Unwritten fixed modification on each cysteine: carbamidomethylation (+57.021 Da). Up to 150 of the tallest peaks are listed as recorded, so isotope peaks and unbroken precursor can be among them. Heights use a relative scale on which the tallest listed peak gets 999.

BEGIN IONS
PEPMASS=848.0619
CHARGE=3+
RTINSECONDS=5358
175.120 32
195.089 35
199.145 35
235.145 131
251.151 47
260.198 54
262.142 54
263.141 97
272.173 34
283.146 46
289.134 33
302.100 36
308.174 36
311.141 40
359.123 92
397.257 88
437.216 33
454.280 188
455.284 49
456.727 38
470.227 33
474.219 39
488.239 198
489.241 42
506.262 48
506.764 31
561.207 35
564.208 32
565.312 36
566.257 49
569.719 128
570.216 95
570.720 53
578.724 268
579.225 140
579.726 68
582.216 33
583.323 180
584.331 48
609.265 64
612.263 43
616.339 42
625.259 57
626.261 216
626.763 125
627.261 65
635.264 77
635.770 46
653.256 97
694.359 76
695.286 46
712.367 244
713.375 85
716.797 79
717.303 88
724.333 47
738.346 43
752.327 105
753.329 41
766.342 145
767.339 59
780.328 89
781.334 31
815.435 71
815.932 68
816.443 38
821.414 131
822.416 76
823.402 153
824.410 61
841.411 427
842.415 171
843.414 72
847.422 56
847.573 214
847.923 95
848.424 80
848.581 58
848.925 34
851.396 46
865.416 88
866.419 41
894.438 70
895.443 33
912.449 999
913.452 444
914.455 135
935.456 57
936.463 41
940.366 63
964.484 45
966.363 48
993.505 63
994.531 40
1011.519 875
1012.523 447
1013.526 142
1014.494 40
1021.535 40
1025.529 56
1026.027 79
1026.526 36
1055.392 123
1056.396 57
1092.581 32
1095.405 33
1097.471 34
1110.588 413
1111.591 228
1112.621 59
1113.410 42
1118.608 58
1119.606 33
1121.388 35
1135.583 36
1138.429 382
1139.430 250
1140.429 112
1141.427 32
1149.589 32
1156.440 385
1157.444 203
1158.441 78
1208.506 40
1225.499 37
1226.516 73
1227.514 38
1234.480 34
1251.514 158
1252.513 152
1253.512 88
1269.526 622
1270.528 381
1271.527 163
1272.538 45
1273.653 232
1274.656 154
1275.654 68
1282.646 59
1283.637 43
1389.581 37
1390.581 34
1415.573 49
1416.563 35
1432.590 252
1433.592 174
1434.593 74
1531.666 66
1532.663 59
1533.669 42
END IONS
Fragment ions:
- y2 +LK, 260.198
- y3 +H, 397.257
- y4 +G, 454.280
- y5 +E, 583.323
- y6 +E, 712.367
- y7 +E, 841.411
- y8 +A, 912.449
- y8++, 456.727
- y9 +V, 1011.519
- y9++, 506.262
- y10 +V, 1110.588
- y11 +Y, 1273.653
- b2 +(+43.01)-EE, 302.100
- b3 +G, 359.123
- b5 +LH, 609.265
- b7 +GN, 780.328
- b8 +C, 940.366
- b9 +D, 1055.392
- b10 +T, 1156.440
- b10++, 578.724
- b11 +L, 1269.526
- b11++, 635.264
- b12 +Y, 1432.590
- b12++, 716.797
- b13 +V, 1531.666
- y5-H2O, 565.312
- y6-H2O, 694.359
- y7-H2O, 823.402
- y8-H2O, 894.438
- y9-H2O, 993.505
- y10-H2O, 1092.581
- b10-H2O, 1138.429
- b10-H2O++, 569.719
- b11-H2O, 1251.514
- b11-H2O++, 626.261
- b12-NH3, 1415.573
- int HG, 195.089
- int VV, 199.145
- int YV-CO, 235.145
- int LH, 251.151
- int YV, 263.141
- int GLH, 308.174
- int EGLH, 437.216
- y4 isotope, 455.284
- y9++ isotope, 506.764
- b10-H2O++ isotope, 570.216
- b10-H2O++ 2nd isotope, 570.720
- b10++ isotope, 579.225
- b10++ 2nd isotope, 579.726
- y5 isotope, 584.331
- b11-H2O++ isotope, 626.763
- b11-H2O++ 2nd isotope, 627.261
- b11++ isotope, 635.770
- y6 isotope, 713.375
- b12++ isotope, 717.303
- b7 isotope, 781.334
- y7-H2O isotope, 824.410
- y7 isotope, 842.415
- y7 2nd isotope, 843.414
- y8-H2O isotope, 895.443
- y8 isotope, 913.452
- y8 2nd isotope, 914.455
- y9 isotope, 1012.523
- y9 2nd isotope, 1013.526
- b9 isotope, 1056.396
- y10 isotope, 1111.591
- b10-H2O isotope, 1139.430
- b10-H2O 2nd isotope, 1140.429
- b10-H2O 3rd isotope, 1141.427
- b10 isotope, 1157.444
- b10 2nd isotope, 1158.441
- b11-H2O isotope, 1252.513
- b11-H2O 2nd isotope, 1253.512
- b11 isotope, 1270.528
- b11 2nd isotope, 1271.527
- b11 3rd isotope, 1272.538
- y11 isotope, 1274.656
- y11 2nd isotope, 1275.654
- b12 isotope, 1433.592
- b12 2nd isotope, 1434.593
- b13 isotope, 1532.663
- b13 2nd isotope, 1533.669
Candidates:
- (+43.01)-EEGLHGNCDTLYVVAEEEGHLK, probability 0.90
Matched intensity: 77% | Bonds covered: 17 of 21 | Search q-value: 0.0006 | Neutral mass: 2541.164 Da | Stretches of unproven order: E1-E2, L4-H5, G6-N7, L21-K22

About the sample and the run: Species in the dataset: Ixodes scapularis and Oryctolagus cuniculus. The study identifies proteins forming the inner core layer of Ixodes scapularis attachment cement, aiming to find targets whose disruption would prevent tick feeding. Cement was isolated by laser-capture microdissection from cryosections of rabbit skin biopsies at sites where adult female ticks had been attached for 6 h or 24 h, and proteins were identified by LC-MS/MS, with unfed tick mouthparts used for comparison. Sample conditions: extract: urea protein extract, trypsin digest. Proteolysis: trypsin. These spectra were measured on Q Exactive HF.